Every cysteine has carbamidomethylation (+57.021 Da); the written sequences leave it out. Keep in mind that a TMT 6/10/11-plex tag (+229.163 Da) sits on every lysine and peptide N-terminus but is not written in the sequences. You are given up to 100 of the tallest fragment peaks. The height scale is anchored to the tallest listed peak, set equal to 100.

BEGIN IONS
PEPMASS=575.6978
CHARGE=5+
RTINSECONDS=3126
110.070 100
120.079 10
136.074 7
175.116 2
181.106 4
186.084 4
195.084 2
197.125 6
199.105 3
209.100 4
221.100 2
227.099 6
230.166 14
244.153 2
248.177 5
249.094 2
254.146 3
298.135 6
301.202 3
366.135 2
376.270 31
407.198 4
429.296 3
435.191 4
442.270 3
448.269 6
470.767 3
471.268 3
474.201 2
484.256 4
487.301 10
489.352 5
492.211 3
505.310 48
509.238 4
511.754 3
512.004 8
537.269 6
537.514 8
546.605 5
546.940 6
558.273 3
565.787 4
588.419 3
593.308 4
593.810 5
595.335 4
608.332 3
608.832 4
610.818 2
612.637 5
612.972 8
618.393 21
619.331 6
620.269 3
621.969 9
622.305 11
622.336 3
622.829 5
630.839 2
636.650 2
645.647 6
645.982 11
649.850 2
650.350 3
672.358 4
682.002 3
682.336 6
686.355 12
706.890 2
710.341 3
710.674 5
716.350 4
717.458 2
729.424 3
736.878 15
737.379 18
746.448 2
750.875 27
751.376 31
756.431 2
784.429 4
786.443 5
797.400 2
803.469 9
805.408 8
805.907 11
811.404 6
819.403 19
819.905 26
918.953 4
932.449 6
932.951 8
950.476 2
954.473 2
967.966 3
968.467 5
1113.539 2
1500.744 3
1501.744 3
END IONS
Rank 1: AFFTDRYLQEHPEAHGQIEK
P(correct): 99%
Intensity explained: 73% | Bonds covered: 16 of 19 | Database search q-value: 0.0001 | Taxon: Mus musculus | Observed mass: 2873.453 Da | Order taken from the database: T4-D5, L8-Q9, P12-E13
Peaks accounted for: imm(H) (110.070); imm(F) (120.079); imm(Y) (136.074); int AH-CO (181.106); int GQ (186.084); int HG (195.084); int PE-CO (199.105); int AH (209.100); int PE (227.099); whole tag (230.166); y_2-H2O++ (244.153); int PEA (298.135); b_1 (301.202); y_1 (376.270); int DRY (435.191); b_2 (448.269); y_6++ (470.767); y_6++ 13C (471.268); b_6++ (484.256); y_2-H2O (487.301); int QEHP (492.211); y_2 (505.310); b_11+++ (546.605); b_11+++ 13C (546.940); b_7++ (565.787); b_3 (595.335); y_9-NH3++ (610.818); y_3 (618.393); y_9++ (619.331); int PEAHGQ (620.269); b_13+++ (621.969); b_13+++ 13C (622.305); y_14+++ (636.650); b_14+++ (645.647); b_14+++ 13C (645.982); b_9++ (686.355); b_16+++ (710.341); b_16+++ 13C (710.674); y_4-NH3 (729.424); y_4 (746.448); b_10++ (750.875); b_10++ 13C (751.376); y_5-NH3 (786.443); y_5 (803.469); b_5 (811.404); b_11++ (819.403); b_11++ 13C (819.905); b_13++ (932.449); b_13++ 13C (932.951); b_6-NH3 (950.476); y_14++ (954.473); b_14++ (967.966); b_14++ 13C (968.467); b_7-NH3 (1113.539); b_10 (1500.744); b_10 13C (1501.744)

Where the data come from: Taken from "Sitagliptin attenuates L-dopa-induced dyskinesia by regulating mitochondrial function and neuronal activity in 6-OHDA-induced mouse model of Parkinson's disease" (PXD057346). Species sampled: Mus musculus. The sample: run type: fraction series; material: striatum; mixed conditions: vehicle + L-dopa and sitagliptin + L-dopa; fraction: fraction 01. Digestion of the proteins employed trypsin. The peptide ions were fragmented by HCD; the mass spectrometer was Orbitrap Exploris 240.